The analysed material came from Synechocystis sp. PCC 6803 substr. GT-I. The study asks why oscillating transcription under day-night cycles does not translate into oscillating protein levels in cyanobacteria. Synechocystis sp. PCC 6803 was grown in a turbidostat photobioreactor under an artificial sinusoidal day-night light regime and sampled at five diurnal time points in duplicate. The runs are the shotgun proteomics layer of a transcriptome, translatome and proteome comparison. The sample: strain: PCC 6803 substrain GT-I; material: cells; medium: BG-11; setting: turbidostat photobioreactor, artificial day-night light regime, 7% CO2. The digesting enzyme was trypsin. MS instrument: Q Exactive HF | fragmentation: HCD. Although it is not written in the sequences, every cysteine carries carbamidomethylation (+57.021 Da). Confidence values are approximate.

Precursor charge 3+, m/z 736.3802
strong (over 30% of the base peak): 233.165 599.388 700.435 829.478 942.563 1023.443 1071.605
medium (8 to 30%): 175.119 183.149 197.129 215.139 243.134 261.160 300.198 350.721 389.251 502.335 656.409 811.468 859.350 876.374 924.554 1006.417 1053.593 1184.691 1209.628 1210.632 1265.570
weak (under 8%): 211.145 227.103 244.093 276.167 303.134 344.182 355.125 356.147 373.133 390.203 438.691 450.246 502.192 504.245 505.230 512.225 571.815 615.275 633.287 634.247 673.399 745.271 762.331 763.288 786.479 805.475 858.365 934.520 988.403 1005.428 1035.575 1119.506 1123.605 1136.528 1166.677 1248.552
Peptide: FLEDQENFLEIETPILTR (very high)
Modifications: none; Chemical formula: C100H155N23O33; Backbone bonds with an ion: 16 of 17; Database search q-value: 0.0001; Protein: Aspartate--tRNA(Asp/Asn) ligase (aspS, P73851); Position in protein: 157-174; Precursor neutral mass: 2206.119 Da; Order not fixed by the main ion series: F1-L2
Interpreted peaks: 175.119 (y1), 183.149 (int PI-CO), 197.129 (int LT-H2O), 211.145 (int PI), 215.139 (int LT), 233.165 (a2), 243.134 (int LE), 244.093 (int DQ), 261.160 (b2), 276.167 (y2), 300.198 (y5++), 344.182 (int IET), 350.721 (y6++), 355.125 (int EDQ-H2O), 373.133 (int EDQ), 389.251 (y3), 390.203 (b3), 502.335 (y4), 504.245 (int ENFL), 505.230 (b4), 599.388 (y5), 615.275 (b5-H2O), 633.287 (b5), 700.435 (y6), 762.331 (b6), 811.468 (y7-H2O), 829.478 (y7), 858.365 (b7-H2O), 859.350 (b7-NH3), 876.374 (b7), 924.554 (y8-H2O), 942.563 (y8), 1005.428 (b8-H2O), 1006.417 (b8-NH3), 1023.443 (b8), 1053.593 (y9-H2O), 1071.605 (y9), 1119.506 (b9-NH3), 1136.528 (b9), 1166.677 (y10-H2O), 1184.691 (y10), 1248.552 (b10-NH3), 1265.570 (b10)